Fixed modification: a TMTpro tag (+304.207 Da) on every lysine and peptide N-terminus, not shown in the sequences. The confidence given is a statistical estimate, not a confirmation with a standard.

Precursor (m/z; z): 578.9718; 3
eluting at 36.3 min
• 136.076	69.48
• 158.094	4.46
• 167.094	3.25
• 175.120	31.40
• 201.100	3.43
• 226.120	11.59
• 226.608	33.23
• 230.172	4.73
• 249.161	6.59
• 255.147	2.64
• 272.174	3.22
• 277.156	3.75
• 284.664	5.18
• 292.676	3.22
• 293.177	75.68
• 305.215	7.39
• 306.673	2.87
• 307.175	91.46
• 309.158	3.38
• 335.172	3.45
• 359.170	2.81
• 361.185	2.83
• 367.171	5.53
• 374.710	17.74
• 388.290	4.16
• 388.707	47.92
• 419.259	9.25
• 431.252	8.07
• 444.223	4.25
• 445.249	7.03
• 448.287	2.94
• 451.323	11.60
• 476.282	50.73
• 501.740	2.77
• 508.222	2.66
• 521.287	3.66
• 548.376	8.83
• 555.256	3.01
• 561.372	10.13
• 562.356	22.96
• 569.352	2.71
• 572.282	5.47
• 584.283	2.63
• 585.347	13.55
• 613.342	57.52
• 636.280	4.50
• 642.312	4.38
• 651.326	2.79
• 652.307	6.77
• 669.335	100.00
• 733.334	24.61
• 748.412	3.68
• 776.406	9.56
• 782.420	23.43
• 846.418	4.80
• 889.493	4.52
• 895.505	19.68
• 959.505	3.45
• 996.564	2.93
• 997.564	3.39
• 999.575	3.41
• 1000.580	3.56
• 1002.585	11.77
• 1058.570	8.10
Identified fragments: y1 = 175.120, y3 = 361.185, y4 = 508.222, y5 = 636.280, y6 = 733.334, y6++ = 367.171, y7 = 846.418, y8 = 959.505, b1 = 419.259, b2 = 476.282, b3 = 613.342, b3++ = 307.175, b4 = 776.406, b4++ = 388.707, b5 = 889.493, b5++ = 445.249, b6 = 1002.585, y1-NH3 = 158.094, y4-CH4SO = 444.223, y5-CH4SO = 572.282, y6-CH4SO = 669.335, y6-CH4SO++ = 335.172, y7-CH4SO = 782.420, y8-CH4SO = 895.505, y9-CH4SO = 1058.570, a2 = 448.287, a3 = 585.347, a4 = 748.412, internal PQ = 226.120, internal YI-CO = 249.161, internal YI = 277.156, Y immonium = 136.076, whole tag = 305.215
Proposed sequence: NGHYIIPQM[Oxidation]ADR, near certain
Molecular formula: C69[13C]7H120N20[15N]2O22S
Calculated monoisotopic mass: 1733.8844 Da
Precursor error: +5.3 ppm
Species: Mus musculus

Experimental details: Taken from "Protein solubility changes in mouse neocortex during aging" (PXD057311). Sample species: Mus musculus. Sample conditions: run type: fraction series; material: neocortex; fraction: basic pH fraction 64. For digestion, trypsin was used. MS/MS on Orbitrap Exploris 480, fragmentation by HCD.